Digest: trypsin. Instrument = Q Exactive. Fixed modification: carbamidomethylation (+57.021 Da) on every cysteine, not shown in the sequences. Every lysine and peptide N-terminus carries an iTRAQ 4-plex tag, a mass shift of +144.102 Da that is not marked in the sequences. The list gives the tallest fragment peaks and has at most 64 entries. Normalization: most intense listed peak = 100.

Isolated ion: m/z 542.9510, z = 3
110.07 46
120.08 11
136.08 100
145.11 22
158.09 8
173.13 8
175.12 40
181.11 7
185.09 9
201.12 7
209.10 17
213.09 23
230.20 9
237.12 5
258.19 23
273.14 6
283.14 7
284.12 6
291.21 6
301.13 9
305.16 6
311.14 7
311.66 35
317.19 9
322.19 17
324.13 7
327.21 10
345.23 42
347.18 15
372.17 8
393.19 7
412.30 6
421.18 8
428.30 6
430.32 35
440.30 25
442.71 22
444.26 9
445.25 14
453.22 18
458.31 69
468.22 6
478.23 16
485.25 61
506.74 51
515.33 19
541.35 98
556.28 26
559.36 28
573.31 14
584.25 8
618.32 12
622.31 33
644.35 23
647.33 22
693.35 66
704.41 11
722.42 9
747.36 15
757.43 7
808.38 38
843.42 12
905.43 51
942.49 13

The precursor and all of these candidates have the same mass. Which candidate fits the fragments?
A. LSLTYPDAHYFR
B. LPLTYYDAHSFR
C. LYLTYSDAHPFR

A

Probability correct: 0.99
Fragment matches:
y1: 175.12
y2: 322.19
y3: 485.25
y4: 622.31
y4++: 311.66
y5: 693.35
y5++: 347.18
y6: 808.38
y7: 905.43
y7++: 453.22
b1: 258.19
b2: 345.23
b3: 458.31
b4: 559.36
b5: 722.42
y1-NH3: 158.09
y2-NH3: 305.16
y3-NH3: 468.22
b2-H2O: 327.21
b3-H2O: 440.30
b4-H2O: 541.35
b5-H2O: 704.41
a1: 230.20
a3: 430.32
int. SL-CO: 173.13
int. AH-CO: 181.11
int. PD-CO: 185.09
int. SL: 201.12
int. AH: 209.10
int. PD: 213.09
int. HY-CO: 273.14
int. YF-CO: 283.14
int. PDA: 284.12
int. HY: 301.13
int. YF: 311.14
int. DAH: 324.13
int. AHY: 372.17
int. PDAH: 421.18
int. PDAHY: 584.25
H immonium: 110.07
F immonium: 120.08
Y immonium: 136.08
cleaved tag: 145.11